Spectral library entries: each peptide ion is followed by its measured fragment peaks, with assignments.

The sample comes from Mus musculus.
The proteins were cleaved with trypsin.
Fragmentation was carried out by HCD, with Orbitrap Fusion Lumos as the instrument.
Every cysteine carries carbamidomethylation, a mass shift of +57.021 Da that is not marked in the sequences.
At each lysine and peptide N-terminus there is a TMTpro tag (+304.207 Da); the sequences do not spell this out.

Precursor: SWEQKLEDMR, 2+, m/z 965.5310
120.080 6
136.076 7
175.119 15 y_1
178.261 48
230.170 18
248.194 5
289.132 7 y_2-NH3
305.214 10 cleaved tag
306.159 100 y_2
323.225 12
348.257 32
366.267 6
388.288 6
392.246 9 b_1
421.187 13 y_3
431.160 5
444.221 7
451.320 11
508.340 14
526.803 7
540.299 12
579.379 5
596.842 9
704.886 6
707.369 9 b_3
736.386 10
956.516 8 precursor-H2O^2
957.009 11 precursor-NH3^2
1223.675 8 y_7
1467.756 7
1468.754 9
1624.886 15 b_8
1625.827 5
1700.873 8
1754.887 6
1755.894 8
1757.881 5
1769.889 14
1771.897 14
1772.909 34
P(correct): 0.90